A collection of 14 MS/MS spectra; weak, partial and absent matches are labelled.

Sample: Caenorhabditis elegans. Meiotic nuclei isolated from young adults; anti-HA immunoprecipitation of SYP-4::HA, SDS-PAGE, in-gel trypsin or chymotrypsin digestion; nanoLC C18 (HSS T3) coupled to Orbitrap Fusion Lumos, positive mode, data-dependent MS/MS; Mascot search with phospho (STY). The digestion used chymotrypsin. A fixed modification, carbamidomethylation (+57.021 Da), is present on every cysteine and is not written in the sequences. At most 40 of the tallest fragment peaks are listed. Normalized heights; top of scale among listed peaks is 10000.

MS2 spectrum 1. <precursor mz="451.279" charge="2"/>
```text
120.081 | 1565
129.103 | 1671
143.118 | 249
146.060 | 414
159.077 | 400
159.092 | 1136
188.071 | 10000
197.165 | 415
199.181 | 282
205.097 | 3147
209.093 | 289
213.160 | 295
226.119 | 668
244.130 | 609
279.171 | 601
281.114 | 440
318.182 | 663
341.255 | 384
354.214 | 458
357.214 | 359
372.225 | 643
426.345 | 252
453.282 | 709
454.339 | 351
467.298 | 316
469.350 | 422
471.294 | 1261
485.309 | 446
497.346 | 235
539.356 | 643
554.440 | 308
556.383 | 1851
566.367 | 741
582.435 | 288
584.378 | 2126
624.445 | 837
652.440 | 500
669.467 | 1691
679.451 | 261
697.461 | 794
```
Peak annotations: 205.097: y1 +W, 318.182: y2 +I, 244.130: b2 +DK, 372.225: b3 +K, 471.294: b4 +V, 584.378: b5 +I, 697.461: b6 +I, 226.119: b2-H2O, 354.214: b3-H2O, 453.282: b4-H2O, 566.367: b5-H2O, 679.451: b6-H2O, 556.383: a5, 669.467: a6, 341.255: int(KVI), 454.339: int(KVII), 469.350: int(KKVI), 159.092: imm. W
Ranking: {"DKKVIIW": 0.99}
Modified residues: none | Chemical formula: C44H72N10O10 | Organism: Caenorhabditis elegans

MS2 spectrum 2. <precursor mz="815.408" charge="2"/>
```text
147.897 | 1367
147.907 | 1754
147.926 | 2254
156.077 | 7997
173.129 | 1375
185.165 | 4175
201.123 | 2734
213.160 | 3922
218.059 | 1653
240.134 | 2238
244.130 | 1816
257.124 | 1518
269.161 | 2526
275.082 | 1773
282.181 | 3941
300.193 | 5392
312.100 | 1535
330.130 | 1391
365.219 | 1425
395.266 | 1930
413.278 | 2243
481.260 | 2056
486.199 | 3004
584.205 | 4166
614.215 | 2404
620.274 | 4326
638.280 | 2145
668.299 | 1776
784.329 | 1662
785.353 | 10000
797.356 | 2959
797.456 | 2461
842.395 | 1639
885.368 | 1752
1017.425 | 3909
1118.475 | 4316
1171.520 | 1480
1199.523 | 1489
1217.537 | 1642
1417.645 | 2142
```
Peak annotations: 486.199: y4, 1017.425: y10, 1118.475: y11 +T, 1217.537: y12 +V, 1417.645: y14 +SL, 213.160: b2 +LV, 300.193: b3 +S, 413.278: b4 +L, 1199.523: y12-H2O, 282.181: b3-H2O, 395.266: b4-H2O, 185.165: a2
Ranking: {"LVSLVTGSKDGSHDTN": 0.90}
Modified residues: none | Chemical formula: C67H112N20O27 | Organism: Caenorhabditis elegans

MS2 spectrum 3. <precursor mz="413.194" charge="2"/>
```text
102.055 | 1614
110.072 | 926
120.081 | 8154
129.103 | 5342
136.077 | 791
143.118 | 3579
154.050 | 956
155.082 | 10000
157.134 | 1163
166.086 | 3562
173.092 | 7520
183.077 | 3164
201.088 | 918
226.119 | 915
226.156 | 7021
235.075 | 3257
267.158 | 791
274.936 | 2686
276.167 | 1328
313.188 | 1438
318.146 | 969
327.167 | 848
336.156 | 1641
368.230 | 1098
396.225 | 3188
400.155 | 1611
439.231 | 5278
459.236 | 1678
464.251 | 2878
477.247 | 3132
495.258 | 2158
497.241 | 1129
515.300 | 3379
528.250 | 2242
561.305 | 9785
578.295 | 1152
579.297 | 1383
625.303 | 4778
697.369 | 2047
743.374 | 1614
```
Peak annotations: 166.086: y1 +F, 400.155: y3 +SM[Oxidation], 528.250: y4 +K, 625.303: y5 +P, 201.088: b2 +EA, 336.156: y3-CH4SO, 464.251: y4-CH4SO, 561.305: y5-CH4SO, 183.077: b2-H2O, 495.258: b5-H2O, 102.055: a1, 173.092: a2, 313.188: int(PKS), 120.081: imm. F
Ranking: {"EAPKSM[Oxidation]F": 0.99}
Modified residues: oxidation on M6 | Chemical formula: C36H56N8O12S | Organism: Caenorhabditis elegans

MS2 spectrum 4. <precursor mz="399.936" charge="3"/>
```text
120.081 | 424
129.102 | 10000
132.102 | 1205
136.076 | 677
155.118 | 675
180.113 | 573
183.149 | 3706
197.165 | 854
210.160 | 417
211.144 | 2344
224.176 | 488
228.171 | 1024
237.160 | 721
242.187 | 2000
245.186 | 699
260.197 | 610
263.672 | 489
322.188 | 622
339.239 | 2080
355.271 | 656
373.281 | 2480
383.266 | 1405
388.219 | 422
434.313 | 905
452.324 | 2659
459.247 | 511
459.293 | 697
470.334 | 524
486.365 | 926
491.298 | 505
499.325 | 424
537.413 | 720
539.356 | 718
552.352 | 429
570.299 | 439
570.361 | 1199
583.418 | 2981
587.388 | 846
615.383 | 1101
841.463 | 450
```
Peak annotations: 132.102: y1 +L, 245.186: y2 +L, 373.281: y3 +K, 486.365: y4 +I, 583.418: y5 +P, 228.171: b2 +KV, 615.383: b6, 355.271: y3-H2O, 210.160: b2-H2O, 211.144: b2-NH3, 339.239: b3-NH3, 263.672: b5-H2O 2+, 587.388: a6, 388.219: int(KSTA), 452.324: int(PIKL)
Ranking: {"KVKSTAPIKLL": 0.99}
Modified residues: none | Chemical formula: C56H104N14O14 | Organism: Caenorhabditis elegans

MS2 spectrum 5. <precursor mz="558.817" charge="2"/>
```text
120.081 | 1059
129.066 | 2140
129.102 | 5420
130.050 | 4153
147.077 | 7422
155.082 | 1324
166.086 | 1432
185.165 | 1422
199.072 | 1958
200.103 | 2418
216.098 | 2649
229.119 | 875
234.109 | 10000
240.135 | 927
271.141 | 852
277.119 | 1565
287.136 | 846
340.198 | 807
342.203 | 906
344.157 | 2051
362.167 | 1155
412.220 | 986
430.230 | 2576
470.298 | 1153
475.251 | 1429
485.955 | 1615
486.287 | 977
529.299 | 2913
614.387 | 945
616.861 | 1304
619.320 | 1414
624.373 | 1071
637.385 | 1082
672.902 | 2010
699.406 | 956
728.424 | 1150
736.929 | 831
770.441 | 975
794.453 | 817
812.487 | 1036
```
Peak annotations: 147.077: y1 +Q, 234.109: y2 +S, 362.167: y4 +GA, 475.251: y5 +I, 430.230: b4, 529.299: b5 +V, 812.487: b8 +IIG, 129.066: y1-H2O, 130.050: y1-NH3, 216.098: y2-H2O, 287.136: y3-H2O, 344.157: y4-H2O, 155.082: b2-H2O, 412.220: b4-H2O, 624.373: b6-H2O, 229.119: int(EV), 342.203: int(EVI), 470.298: int(KEVI)
Ranking: {"ATKEVIIGASQ": 0.99}
Modified residues: none | Chemical formula: C48H85N13O17 | Organism: Caenorhabditis elegans

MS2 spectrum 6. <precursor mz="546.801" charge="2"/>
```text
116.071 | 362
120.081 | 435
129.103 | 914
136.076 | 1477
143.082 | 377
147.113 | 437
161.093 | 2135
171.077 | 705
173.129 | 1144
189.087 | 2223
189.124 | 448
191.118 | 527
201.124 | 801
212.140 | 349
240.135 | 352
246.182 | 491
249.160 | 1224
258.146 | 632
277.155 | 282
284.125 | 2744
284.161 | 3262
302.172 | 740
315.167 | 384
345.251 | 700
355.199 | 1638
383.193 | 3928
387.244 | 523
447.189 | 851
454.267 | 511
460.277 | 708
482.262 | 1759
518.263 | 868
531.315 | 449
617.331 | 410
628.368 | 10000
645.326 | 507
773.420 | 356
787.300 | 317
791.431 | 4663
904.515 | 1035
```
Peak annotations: 147.113: y1 +K, 246.182: y2 +V, 345.251: y3 +V, 460.277: y4 +D, 531.315: y5 +A, 628.368: y6 +P, 791.431: y7 +Y, 904.515: y8 +I, 189.087: b2 +TS, 302.172: b3 +I, 129.103: y1-H2O, 773.420: y7-H2O, 171.077: b2-H2O, 284.161: b3-H2O, 161.093: a2, 173.129: int(SI-CO), 201.124: int(SI), 249.160: int(IY-CO), 277.155: int(IY), 284.125: int(PAD), 383.193: int(PADV), 447.189: int(YPAD), 482.262: int(PADVV), 136.076: imm. Y
Ranking: {"TSIYPADVVK": 0.99}
Modified residues: none | Chemical formula: C50H81N11O16 | Organism: Caenorhabditis elegans

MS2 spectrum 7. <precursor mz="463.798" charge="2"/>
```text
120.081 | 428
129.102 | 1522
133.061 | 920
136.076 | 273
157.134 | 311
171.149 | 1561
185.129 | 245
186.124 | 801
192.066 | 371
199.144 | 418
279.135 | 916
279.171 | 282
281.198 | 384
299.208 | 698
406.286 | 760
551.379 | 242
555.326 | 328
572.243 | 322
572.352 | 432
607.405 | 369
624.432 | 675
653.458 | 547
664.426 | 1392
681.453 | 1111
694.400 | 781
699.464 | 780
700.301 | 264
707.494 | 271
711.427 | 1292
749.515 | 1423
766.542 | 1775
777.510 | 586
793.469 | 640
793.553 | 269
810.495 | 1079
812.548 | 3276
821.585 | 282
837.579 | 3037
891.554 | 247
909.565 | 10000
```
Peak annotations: 133.061: y1 +N, 572.352: y5, 199.144: b2 +VV, 624.432: b5 +RIR, 681.453: b6 +G, 555.326: y5-NH3, 711.427: y6-NH3, 810.495: y7-NH3, 607.405: b5-NH3, 664.426: b6-NH3, 777.510: b7-NH3, 171.149: a2, 653.458: a6
Ranking: {"VVRIRGIN": 0.99}
Modified residues: none | Chemical formula: C40H75N15O10 | Organism: Caenorhabditis elegans

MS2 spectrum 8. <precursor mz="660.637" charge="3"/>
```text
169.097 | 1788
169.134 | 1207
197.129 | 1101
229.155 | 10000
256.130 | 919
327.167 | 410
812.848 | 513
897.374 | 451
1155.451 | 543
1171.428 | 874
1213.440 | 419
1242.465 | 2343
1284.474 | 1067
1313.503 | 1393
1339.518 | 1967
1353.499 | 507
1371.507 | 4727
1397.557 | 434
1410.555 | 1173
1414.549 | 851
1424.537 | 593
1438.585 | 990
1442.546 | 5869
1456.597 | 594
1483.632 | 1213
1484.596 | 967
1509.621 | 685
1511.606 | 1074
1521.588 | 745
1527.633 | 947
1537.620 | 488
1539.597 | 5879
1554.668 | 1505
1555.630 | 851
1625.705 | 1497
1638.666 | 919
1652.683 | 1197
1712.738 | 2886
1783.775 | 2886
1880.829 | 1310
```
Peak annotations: 229.155: y2 +PL, 897.374: y8, 1155.451: y10 +EE, 1483.632: y14, 1554.668: y15 +A, 1625.705: y16 +A, 1712.738: y17 +S, 1783.775: y18 +A, 1880.829: y19 +P, 197.129: b2 +VP, 1438.585: b15, 1509.621: b16 +A, 1638.666: b17 +E, 169.134: a2, 169.097: int(PA), 256.130: int(PAS), 327.167: int(PASA)
Ranking: {"VPASAAGSAIEEAMDAEIPL, carrying a calcium ion in place of two protons (+37.947 Da) at an undetermined site": 0.90}
Organism: Caenorhabditis elegans

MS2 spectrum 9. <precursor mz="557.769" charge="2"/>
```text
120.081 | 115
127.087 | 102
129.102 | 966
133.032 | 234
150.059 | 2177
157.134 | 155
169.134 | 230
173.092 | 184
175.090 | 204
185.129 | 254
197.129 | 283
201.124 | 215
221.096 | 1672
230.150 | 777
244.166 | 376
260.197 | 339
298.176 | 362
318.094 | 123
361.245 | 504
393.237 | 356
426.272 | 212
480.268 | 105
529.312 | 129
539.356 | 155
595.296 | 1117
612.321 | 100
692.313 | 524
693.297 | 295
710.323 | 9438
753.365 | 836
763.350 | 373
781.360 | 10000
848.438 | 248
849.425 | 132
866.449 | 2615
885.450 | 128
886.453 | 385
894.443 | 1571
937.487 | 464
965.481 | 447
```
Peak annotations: 150.059: y1 +M, 221.096: y2 +A, 393.237: b3 +RVH, 480.268: b4 +S, 595.296: b5 +D, 710.323: b6 +D, 781.360: b7 +A, 894.443: b8 +I, 965.481: b9 +A, 692.313: b6-H2O, 693.297: b6-NH3, 763.350: b7-H2O, 753.365: a7, 866.449: a8, 937.487: a9, 157.134: int(AI-CO), 185.129: int(AI), 318.094: int(SDD)
Ranking: {"RVHSDDAIAM": 0.99}
Modified residues: none | Chemical formula: C45H75N15O16S | Organism: Caenorhabditis elegans

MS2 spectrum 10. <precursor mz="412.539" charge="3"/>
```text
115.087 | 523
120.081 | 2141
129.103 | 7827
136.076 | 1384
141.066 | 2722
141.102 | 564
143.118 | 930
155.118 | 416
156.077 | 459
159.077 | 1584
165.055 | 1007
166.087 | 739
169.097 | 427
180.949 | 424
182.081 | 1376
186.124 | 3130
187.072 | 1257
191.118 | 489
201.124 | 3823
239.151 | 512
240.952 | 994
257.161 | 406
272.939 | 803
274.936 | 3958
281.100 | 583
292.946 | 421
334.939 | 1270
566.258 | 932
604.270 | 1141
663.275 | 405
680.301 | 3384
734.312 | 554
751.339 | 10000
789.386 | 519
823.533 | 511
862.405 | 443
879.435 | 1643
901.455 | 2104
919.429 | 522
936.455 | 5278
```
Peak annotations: 166.087: y1 +F, 566.258: y4 +DRE, 680.301: y5 +N, 751.339: y6 +A, 879.435: y7 +K, 936.455: y8 +G, 187.072: b2 +AD, 663.275: y5-NH3, 734.312: y6-NH3, 862.405: y7-NH3, 919.429: y8-NH3, 159.077: a2, 186.124: int(GK), 257.161: int(GKA), 120.081: imm. F
Ranking: {"ADIGKANDREF": 0.99}
Modified residues: none | Chemical formula: C52H82N16O19

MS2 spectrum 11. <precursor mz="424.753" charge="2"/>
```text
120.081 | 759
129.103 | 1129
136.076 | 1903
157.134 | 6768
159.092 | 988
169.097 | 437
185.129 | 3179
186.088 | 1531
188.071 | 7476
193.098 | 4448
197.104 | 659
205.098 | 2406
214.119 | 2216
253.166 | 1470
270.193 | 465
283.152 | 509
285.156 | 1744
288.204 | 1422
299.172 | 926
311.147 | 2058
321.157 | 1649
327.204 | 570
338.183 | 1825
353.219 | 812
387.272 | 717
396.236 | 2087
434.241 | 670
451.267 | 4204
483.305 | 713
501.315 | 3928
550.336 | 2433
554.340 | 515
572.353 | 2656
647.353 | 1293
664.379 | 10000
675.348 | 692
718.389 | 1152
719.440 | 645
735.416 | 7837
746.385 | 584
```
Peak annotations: 338.183: y2 +RY, 451.267: y3 +I, 550.336: y4 +V, 664.379: y5 +N, 735.416: y6 +A, 185.129: b2 +LA, 299.172: b3 +N, 321.157: y2-NH3, 434.241: y3-NH3, 647.353: y5-NH3, 718.389: y6-NH3, 157.134: a2, 186.088: int(AN), 214.119: int(NV), 270.193: int(IR), 285.156: int(ANV), 327.204: int(NVI), 483.305: int(NVIR), 136.076: imm. Y
Ranking: {"LANVIRY": 0.50, "LANVLRY": 0.50}
These differ only by I and L, which have the same mass.

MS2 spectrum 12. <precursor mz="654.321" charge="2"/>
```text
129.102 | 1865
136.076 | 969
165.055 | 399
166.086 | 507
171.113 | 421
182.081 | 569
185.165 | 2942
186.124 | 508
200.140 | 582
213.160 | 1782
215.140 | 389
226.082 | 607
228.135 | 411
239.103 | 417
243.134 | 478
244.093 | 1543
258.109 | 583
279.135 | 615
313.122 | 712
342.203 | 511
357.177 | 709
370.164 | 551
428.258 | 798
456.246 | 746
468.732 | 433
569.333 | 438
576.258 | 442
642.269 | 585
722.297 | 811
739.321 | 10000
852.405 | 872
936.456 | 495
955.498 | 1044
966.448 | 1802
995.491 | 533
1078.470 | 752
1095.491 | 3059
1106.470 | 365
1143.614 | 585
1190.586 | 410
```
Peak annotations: 182.081: y1 +Y, 239.103: y2 +G, 642.269: y5 +SCR, 739.321: y6 +P, 370.164: y6 2+, 852.405: y7 +I, 966.448: y8 +N, 1095.491: y9 +E, 213.160: b2 +VI, 342.203: b3 +E, 456.246: b4 +N, 569.333: b5 +I, 313.122: y5-NH3 2+, 722.297: y6-NH3, 1078.470: y9-NH3, 185.165: a2, 200.140: int(NI-CO), 215.140: int(IE-CO), 226.082: int(EN-H2O), 228.135: int(NI), 243.134: int(IE), 244.093: int(EN), 357.177: int(IEN), 136.076: imm. Y
Ranking: {"VIENIPSCRGY": 0.90}
Modified residues: only the fixed ones | Chemical formula: C56H90N16O18S | Organism: Caenorhabditis elegans

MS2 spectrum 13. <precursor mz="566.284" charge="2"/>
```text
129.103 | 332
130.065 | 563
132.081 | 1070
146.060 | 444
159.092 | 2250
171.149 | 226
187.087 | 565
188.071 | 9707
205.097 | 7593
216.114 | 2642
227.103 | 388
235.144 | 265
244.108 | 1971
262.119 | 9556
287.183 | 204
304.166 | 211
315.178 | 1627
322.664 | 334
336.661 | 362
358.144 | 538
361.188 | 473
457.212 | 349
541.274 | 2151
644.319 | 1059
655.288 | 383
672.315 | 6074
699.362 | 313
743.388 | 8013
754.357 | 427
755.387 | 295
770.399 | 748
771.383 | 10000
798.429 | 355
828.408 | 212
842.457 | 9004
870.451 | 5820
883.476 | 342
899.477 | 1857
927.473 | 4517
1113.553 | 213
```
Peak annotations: 205.097: y1 +W, 262.119: y2 +G, 361.188: y3 +V, 315.178: b3 +TGR, 541.274: b5 +PE, 672.315: b6 +M, 336.661: b6 2+, 771.383: b7 +V, 870.451: b8 +V, 927.473: b9 +G, 187.087: y1-H2O, 244.108: y2-H2O, 655.288: b6-NH3, 754.357: b7-NH3, 287.183: a3, 644.319: a6, 743.388: a7, 842.457: a8, 899.477: a9, 227.103: int(PE), 358.144: int(PEM), 457.212: int(PEMV), 159.092: imm. W
Ranking: {"TGRPEMVVGW": 0.99}
Modified residues: none | Chemical formula: C50H78N14O14S | Organism: Caenorhabditis elegans

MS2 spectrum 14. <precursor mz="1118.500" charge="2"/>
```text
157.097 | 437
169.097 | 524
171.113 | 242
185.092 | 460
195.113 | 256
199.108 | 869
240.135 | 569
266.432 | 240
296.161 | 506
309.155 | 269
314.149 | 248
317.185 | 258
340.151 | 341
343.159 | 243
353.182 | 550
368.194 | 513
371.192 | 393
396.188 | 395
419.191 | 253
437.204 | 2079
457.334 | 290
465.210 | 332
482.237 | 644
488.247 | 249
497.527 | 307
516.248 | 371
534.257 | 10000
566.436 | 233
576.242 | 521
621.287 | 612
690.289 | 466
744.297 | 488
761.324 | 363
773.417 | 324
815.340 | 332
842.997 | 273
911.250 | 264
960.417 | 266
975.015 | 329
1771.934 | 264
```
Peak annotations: 340.151: y3 +TGY, 437.204: y4 +P, 534.257: y5 +P, 621.287: y6 +S, 343.159: b4, 419.191: y4-H2O, 516.248: y5-H2O, 396.188: b5-H2O, 157.097: int(SP-CO), 169.097: int(PA), 171.113: int(PT-CO), 185.092: int(SP), 195.113: int(PP), 199.108: int(PT), 240.135: int(PAA), 296.161: int(PPT), 314.149: int(AQN), 353.182: int(PPTG), 368.194: int(PAAQ), 482.237: int(PAAQN), 576.242: int(PSYNN), 690.289: int(PSYNNN)
Ranking: {"SSPAAQNPSYNNNAAQSPPTGY": 0.60}